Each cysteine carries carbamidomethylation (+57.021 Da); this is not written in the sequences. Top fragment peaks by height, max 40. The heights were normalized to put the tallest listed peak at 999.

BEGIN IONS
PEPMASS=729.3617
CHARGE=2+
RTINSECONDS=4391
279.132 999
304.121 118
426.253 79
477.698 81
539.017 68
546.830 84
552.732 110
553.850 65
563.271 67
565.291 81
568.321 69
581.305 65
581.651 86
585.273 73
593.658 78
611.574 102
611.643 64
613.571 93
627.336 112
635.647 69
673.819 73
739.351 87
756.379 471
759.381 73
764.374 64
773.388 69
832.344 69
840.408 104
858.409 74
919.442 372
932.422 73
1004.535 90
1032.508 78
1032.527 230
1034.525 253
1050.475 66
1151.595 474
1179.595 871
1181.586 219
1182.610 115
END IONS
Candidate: RLEDLEYLFPY
Probability correct: 0.99
Modified residues: none
Chemical formula: C70H100N14O20
Calculated monoisotopic mass: 1456.7238 Da
Intensity explained: 57%
Precursor neutral mass: 1456.709 Da
Stretches of unproven order: R1-L5, P10-Y11
Fragment matches: y2 279.132, b5 627.336, b6-17 739.351, b6 756.379, b7 919.442, a8 1004.535, b8 1032.527, a9 1151.595, b9 1179.595

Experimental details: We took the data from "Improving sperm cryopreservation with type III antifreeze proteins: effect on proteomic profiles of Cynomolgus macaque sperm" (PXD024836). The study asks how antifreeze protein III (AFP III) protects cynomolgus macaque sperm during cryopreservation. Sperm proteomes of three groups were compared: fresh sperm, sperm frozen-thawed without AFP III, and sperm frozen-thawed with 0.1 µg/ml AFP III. Recorded for this sample: organism: Macaca fascicularis; material: sperm. Digest: trypsin. Recorded on timsTOF Pro.